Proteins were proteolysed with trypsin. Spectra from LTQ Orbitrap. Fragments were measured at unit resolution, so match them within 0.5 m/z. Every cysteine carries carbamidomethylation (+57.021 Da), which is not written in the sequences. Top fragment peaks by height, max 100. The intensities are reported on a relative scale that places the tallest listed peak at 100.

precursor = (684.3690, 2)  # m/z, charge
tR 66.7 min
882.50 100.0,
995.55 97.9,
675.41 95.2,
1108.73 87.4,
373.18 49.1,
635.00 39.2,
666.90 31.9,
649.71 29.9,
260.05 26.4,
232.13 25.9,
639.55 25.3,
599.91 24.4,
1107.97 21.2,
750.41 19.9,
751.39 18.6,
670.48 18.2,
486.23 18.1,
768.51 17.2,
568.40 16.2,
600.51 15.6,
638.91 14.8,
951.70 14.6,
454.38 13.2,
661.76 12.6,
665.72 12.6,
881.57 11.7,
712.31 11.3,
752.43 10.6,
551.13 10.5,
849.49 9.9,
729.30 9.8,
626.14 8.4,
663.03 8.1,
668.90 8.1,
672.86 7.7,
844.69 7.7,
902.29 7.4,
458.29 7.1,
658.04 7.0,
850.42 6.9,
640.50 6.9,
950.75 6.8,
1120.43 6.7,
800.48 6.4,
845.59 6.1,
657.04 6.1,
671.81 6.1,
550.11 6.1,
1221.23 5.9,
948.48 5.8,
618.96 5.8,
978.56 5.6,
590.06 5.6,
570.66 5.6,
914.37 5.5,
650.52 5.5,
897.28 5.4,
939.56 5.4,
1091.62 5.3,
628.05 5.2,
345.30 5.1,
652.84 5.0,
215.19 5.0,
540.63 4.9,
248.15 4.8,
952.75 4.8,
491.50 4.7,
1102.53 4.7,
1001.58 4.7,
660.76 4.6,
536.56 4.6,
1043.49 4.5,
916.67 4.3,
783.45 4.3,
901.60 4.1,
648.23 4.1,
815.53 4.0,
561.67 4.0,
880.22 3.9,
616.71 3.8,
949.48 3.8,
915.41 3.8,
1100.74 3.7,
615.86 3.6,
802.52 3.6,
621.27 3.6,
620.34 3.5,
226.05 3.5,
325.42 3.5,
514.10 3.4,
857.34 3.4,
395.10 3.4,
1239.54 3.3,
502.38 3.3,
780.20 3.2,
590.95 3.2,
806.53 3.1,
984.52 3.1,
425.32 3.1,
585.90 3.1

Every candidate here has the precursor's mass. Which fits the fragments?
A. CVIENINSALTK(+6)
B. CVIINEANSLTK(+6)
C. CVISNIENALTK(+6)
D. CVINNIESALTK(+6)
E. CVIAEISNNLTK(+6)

(B)
The counts of b and y ions that match are 10 for A, 15 for B, 6 for C, 6 for D and 5 for E.

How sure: near certain
Peak labels:
232.13	a2
260.05	b2
345.30	a3
373.18	b3
454.38	y4
458.29	a4
486.23	b4
568.40	y5
600.51	b5
639.55	y6
640.50	y6 iso1
675.41	prec-18^2
712.31	b6-17
729.30	b6
750.41	y7-18
768.51	y7
783.45	b7-17
800.48	b7
882.50	y8
914.37	b8
915.41	b8 iso1
978.56	y9-17
984.52	b9-17
995.55	y9
1001.58	b9
1091.62	y10-17
1108.73	y10